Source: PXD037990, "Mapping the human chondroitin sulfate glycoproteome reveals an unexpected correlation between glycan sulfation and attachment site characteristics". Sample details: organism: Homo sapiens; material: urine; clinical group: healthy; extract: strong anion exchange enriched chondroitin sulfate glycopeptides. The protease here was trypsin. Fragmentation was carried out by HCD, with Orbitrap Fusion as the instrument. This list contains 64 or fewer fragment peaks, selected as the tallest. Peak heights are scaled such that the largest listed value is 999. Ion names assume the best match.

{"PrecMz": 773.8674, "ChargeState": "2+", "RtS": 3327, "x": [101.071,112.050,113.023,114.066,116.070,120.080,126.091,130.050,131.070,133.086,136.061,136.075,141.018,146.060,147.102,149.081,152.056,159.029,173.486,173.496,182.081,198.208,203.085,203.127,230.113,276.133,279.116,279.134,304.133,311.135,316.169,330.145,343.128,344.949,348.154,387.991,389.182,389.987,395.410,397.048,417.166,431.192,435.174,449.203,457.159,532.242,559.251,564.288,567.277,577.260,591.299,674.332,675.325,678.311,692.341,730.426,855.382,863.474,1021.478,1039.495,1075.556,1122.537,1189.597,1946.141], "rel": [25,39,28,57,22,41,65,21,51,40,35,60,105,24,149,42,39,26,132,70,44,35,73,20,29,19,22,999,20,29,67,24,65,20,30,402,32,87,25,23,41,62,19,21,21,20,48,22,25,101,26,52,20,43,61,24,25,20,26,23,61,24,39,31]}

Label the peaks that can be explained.
y1 +Y at 182.081, y2 +P at 279.134, y7 at 855.382, b2 +MA at 203.085, b3 +L at 316.169, b5 +FQ at 591.299, b6 +T at 692.341, b9 +PSY at 1039.495, y3-H2O at 389.182, b6-H2O at 674.332, b6-NH3 at 675.325, b9-H2O at 1021.478, b10-H2O at 1122.537, int PSY-H2O at 330.145, int PSY at 348.154, int TPSY at 449.203, int PSYTQ at 577.260, immonium Q at 101.071, immonium F at 120.080, immonium Y at 136.075

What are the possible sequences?
MALFQTPSYTQPY
Certainty: 0.99
Lower-ranked matches: -